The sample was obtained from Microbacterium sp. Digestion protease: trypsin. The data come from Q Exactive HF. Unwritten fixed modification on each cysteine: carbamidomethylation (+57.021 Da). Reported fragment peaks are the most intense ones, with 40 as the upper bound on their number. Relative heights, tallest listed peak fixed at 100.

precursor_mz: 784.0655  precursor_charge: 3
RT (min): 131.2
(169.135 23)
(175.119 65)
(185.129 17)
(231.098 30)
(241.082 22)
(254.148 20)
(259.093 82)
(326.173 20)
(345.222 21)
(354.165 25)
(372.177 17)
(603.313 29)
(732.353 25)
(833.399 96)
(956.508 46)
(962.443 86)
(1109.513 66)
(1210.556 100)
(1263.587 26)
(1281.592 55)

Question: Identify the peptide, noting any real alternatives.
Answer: EEIFGPVLAIATFETEEEAVR
Estimated probability: 0.99

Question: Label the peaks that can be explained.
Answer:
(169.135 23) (n/a)
(175.119 65) (y1)
(185.129 17) (int LA)
(231.098 30) (a2)
(241.082 22) (b2-H2O)
(254.148 20) (int GPV)
(259.093 82) (b2)
(326.173 20) (n/a)
(345.222 21) (y3)
(354.165 25) (b3-H2O)
(372.177 17) (b3)
(603.313 29) (y5)
(732.353 25) (y6)
(833.399 96) (y7)
(956.508 46) (b9)
(962.443 86) (y8)
(1109.513 66) (y9)
(1210.556 100) (y10)
(1263.587 26) (y11-H2O)
(1281.592 55) (y11)

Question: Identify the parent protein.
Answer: NAD-dependent succinate-semialdehyde dehydrogenase (NMQ05_14295, A0ACD4B3R4, Microbacterium maritypicum), residues 390 to 410.